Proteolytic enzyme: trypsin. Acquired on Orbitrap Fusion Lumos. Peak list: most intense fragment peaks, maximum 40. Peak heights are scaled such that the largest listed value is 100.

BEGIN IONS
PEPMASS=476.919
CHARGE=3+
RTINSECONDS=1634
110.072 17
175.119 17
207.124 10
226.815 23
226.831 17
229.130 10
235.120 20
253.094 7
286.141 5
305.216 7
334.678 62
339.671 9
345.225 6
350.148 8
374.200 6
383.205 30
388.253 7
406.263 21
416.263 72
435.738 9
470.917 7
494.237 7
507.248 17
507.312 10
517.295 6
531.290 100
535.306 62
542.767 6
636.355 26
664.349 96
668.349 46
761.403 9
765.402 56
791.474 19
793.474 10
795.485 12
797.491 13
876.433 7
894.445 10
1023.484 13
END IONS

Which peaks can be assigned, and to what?
m/z 175.119: y1 +R
m/z 345.225: y3 +VA
m/z 416.263: y4 +A
m/z 531.290: y5 +D
m/z 668.349: y6 +H
m/z 334.678: y6++
m/z 765.402: y7 +P
m/z 383.205: y7++
m/z 894.445: y8 +E
m/z 1023.484: y9 +E
m/z 406.263: b1 +[+304.2071]-T
m/z 535.306: b2 +E
m/z 664.349: b3 +E
m/z 761.403: b4 +P
m/z 507.248: b6++ +HD
m/z 542.767: b7++ +A
m/z 229.130: y2-NH3
m/z 374.200: y7-H2O++
m/z 876.433: y8-H2O
m/z 517.295: b2-H2O
m/z 507.312: a2
m/z 636.355: a3
m/z 470.917: precursor-H2O+++
m/z 207.124: internal PH-CO
m/z 235.120: internal PH
m/z 253.094: internal HD
m/z 286.141: internal DAV
m/z 350.148: internal PHD
m/z 110.072: imm. H
m/z 305.216: intact tag

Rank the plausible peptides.
[+304.2071]-TEEPHDAVAR [secure, 99%]

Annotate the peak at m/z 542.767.
That's b7++ at m/z 542.767, in other words the first 7 residues (TEEPHDA), charge 2+.

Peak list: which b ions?
b1, b2, b3, b4, b6 and b7.

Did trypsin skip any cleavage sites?
None.

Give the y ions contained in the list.
y1, y3, y4, y5, y6, y7, y8 and y9.